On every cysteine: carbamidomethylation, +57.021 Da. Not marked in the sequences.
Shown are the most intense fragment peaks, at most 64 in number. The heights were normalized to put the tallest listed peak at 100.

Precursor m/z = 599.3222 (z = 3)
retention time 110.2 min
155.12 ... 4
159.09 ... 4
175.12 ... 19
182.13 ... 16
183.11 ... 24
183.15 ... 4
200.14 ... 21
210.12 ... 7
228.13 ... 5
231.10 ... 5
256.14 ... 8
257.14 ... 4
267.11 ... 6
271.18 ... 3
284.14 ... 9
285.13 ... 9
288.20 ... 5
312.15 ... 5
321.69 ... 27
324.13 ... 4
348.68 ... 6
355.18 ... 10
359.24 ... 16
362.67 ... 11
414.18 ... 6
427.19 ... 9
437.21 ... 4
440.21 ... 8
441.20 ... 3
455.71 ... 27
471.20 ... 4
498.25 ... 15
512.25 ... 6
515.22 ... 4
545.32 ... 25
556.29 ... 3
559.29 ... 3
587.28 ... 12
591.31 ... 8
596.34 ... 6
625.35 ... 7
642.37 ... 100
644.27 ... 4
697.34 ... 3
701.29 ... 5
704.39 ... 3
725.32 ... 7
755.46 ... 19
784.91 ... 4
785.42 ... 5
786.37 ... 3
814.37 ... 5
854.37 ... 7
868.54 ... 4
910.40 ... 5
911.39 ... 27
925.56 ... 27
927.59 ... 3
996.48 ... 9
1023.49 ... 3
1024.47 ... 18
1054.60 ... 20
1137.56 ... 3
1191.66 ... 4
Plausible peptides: {"QVTEFHEGILPWALR": "confident"}
Modifications: none; Elemental formula: C84H126N22O22; Theoretical neutral mass: 1794.9417 Da; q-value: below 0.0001; Organism: Ruegeria pomeroyi; Observed mass: 1794.945 Da
Assigned peaks: immonium W (159.09), y1 (175.12), a2 (200.14), b2-H2O (210.12), b2 (228.13), internal TE (231.10), internal PW-CO (256.14), internal FH-CO (257.14), internal HE (267.11), y2-NH3 (271.18), internal PW (284.14), internal FH (285.13), y2 (288.20), b3-NH3 (312.15), y5^2 (321.69), internal HEG (324.13), internal PWA (355.18), y3 (359.24), b6-H2O^2 (362.67), internal EFH (414.18), b7-H2O^2 (427.19), internal HEGI (437.21), b4-H2O (440.21), b4-NH3 (441.20), b8-H2O^2 (455.71), internal FHEG (471.20), b9-H2O^2 (512.25), internal TEFH (515.22), y4 (545.32), b5-H2O (587.28), y10^2 (596.34), y5-NH3 (625.35), y5 (642.37), b6-NH3 (725.32), y6 (755.46), y13^2 (784.91), y13^2 isotope (785.42), b7-NH3 (854.37), y7 (868.54), b8-H2O (910.40), b8-NH3 (911.39), y8 (925.56), b9-H2O (1023.49), b9-NH3 (1024.47), y9 (1054.60), b10-NH3 (1137.56), y10 (1191.66)

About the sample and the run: The study covers Alteromonas macleodii and Ruegeria pomeroyi DSS-3. Sample details: strain: DSS-3; material: cells; medium: glucose + acetate. Protease for the digest: trypsin. Run on Orbitrap Fusion.